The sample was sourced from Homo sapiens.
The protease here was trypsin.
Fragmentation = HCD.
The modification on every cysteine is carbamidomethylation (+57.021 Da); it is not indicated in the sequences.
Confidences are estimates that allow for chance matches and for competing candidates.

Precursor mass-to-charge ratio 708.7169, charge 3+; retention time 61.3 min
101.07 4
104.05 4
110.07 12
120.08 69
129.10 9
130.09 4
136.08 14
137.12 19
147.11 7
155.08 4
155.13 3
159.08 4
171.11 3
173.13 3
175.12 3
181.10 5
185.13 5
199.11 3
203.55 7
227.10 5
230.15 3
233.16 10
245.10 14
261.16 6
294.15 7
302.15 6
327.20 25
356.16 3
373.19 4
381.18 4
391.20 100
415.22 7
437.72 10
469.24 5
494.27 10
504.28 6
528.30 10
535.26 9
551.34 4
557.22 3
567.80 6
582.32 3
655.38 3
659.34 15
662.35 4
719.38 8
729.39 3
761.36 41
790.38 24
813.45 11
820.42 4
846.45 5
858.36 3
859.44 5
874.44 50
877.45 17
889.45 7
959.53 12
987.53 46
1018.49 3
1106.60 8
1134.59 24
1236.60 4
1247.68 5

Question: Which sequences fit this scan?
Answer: RSQYPEIIFLGTGSAIPM(ox)K
Confidence: 0.90
Lower-ranked matches: nothing close

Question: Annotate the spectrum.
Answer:
- imm. Q, 101.07
- imm. M, 104.05
- imm. F, 120.08
- y1-H2O, 129.10
- y1-NH3, 130.09
- imm. Y, 136.08
- y1, 147.11
- internal-GT, 159.08
- internal-LG, 171.11
- internal-AI, 185.13
- internal-PE-CO, 199.11
- internal-PE, 227.10
- y2-CH4SO, 230.15
- internal-IF-CO, 233.16
- internal-PM(ox), 245.10
- internal-IF, 261.16
- y2, 294.15
- y3-CH4SO, 327.20
- y3-H2O, 373.19
- b6²⁺, 381.18
- y3, 391.20
- b7²⁺, 437.72
- b8²⁺, 494.27
- y4, 504.28
- b4, 535.26
- b9²⁺, 567.80
- y7-CH4SO, 655.38
- y6, 662.35
- y7, 719.38
- b6, 761.36
- y9-CH4SO, 813.45
- y8, 820.42
- a7, 846.45
- y9-H2O, 859.44
- b7, 874.44
- y9, 877.45
- a8, 959.53
- b8, 987.53
- a9, 1106.60
- b9, 1134.59
- b10, 1247.68